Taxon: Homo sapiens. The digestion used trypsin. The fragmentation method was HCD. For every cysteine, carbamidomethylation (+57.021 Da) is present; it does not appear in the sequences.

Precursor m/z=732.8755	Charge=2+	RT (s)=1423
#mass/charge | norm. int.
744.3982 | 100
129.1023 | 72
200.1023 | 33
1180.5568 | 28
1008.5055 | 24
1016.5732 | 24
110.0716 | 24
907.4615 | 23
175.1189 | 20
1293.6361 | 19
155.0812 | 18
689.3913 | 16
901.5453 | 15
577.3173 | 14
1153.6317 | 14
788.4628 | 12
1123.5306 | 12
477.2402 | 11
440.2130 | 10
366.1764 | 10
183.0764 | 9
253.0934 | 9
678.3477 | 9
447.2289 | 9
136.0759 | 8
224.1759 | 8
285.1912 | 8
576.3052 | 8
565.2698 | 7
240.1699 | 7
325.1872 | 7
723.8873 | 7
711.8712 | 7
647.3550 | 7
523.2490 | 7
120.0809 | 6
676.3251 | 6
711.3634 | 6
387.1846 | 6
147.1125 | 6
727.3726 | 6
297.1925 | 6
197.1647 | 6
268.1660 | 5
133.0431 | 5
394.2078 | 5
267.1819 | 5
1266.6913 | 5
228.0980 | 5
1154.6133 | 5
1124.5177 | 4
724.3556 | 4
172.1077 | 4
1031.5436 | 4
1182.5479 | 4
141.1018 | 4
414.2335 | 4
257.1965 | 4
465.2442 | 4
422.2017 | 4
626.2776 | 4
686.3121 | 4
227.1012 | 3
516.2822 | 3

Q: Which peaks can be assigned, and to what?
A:
136.0759: immonium Y
172.1077: b1
175.1189: y1
257.1965: a2
267.1819: b2-H2O
268.1660: b2-NH3
285.1912: b2
325.1872: b3-NH3
387.1846: int(LGDT)
440.2130: b4-NH3
447.2289: y4
724.3556: p-NH3++
727.3726: y7-NH3
744.3982: y7
907.4615: y8
1008.5055: y9
1123.5306: y10
1180.5568: y11
1293.6361: y12

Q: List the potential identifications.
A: [Carbamyl]-KLGDTYPSISNAR
Estimated confidence: 0.99
Competing matches: none in contention

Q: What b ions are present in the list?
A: b1 and b2.